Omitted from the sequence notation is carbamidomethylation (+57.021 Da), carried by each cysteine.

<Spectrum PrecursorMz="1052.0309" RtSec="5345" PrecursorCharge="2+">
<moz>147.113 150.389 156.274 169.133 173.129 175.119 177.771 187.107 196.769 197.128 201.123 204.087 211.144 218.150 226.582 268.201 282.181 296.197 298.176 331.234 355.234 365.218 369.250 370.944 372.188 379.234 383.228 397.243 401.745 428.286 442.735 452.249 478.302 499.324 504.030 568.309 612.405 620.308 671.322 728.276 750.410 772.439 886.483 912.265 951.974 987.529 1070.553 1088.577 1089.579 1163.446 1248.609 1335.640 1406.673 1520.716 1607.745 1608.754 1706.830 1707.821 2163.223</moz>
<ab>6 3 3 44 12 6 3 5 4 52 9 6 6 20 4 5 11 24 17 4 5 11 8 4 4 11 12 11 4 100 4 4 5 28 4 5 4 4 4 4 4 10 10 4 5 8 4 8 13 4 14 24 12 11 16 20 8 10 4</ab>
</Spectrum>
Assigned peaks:
147.113 y1
218.150 y2
331.234 y3
428.286 y4
499.324 y5
612.405 y6
772.439 y7
886.483 y8
987.529 y9
1088.577 y10
1248.609 y11
1335.640 y12
1406.673 y13
1520.716 y14
1607.745 y15
1706.830 y16
951.974 y18++
201.123 b2
298.176 b3
397.243 b4
379.234 b4-H2O
478.302 b5-H2O
750.410 b8-H2O
173.129 a2
369.250 a4
169.133 int PV-CO
187.107 int VS
197.128 int PV
211.144 int LP
282.181 int LAP
296.197 int PVV
372.188 int VSNA
383.228 int PVVS
568.309 int PVVSNA
1608.754 y15 13C
1707.821 y16 13C
Putative peptide: SLPVVSNASCTTNCLAPLAK (99%)
Formula: C88H151N25O30S2
Calculated monoisotopic mass: 2102.0500 Da
Intensity explained: 83%
Backbone bonds with an ion: 18 of 19
Termini: one end was not made by the enzyme
Stretches of unproven order: S1-L2

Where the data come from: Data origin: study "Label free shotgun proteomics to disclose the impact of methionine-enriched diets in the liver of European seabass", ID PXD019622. The sample comes from Dicentrarchus labrax. Experimental condition: material: liver; time: 85 days of feeding. The digestion used trypsin. The data come from Q Exactive.